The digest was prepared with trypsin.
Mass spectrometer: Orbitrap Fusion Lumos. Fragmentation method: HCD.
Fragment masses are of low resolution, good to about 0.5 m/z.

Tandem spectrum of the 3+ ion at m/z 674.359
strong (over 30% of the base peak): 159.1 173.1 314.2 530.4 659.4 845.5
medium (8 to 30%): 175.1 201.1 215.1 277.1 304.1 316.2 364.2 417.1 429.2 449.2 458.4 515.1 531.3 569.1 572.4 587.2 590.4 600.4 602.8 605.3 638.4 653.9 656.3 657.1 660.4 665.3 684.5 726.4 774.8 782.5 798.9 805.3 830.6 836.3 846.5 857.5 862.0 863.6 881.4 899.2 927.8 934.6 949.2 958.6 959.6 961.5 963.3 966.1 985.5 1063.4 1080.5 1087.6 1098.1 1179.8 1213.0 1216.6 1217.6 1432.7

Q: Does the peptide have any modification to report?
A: Nope.

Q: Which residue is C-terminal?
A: R, arginine.

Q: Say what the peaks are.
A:
y1 +R 175.1
y2 +E 304.1
y3 +L 417.1
y4 +L 530.4
y5 +E 659.4
y6 +W 845.5
y7 +L 958.6
y8 +E 1087.6
y9 +E 1216.6
b2 +SI 201.1
b3 +L 314.2
b5 +YL 590.4
b8 +SQE 934.6
b9 +E 1063.4
b5-H2O 572.4
a2 173.1
a4 449.2
imm(W) 159.1
y4 13C 531.3
y5 13C 660.4
y6 13C 846.5
y7 13C 959.6
y9 13C 1217.6

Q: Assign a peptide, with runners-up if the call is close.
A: SILYLSQEELWELLER, 99%

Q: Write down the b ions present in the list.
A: b2, b3, b5, b8 and b9.

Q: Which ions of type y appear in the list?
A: y1, y2, y3, y4, y5, y6, y7, y8 and y9.

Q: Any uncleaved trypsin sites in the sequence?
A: It has none.

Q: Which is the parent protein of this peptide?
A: Isopentenyl-diphosphate delta-isomerase 2 (IDI2, Q9BXS1), residues 170 to 185.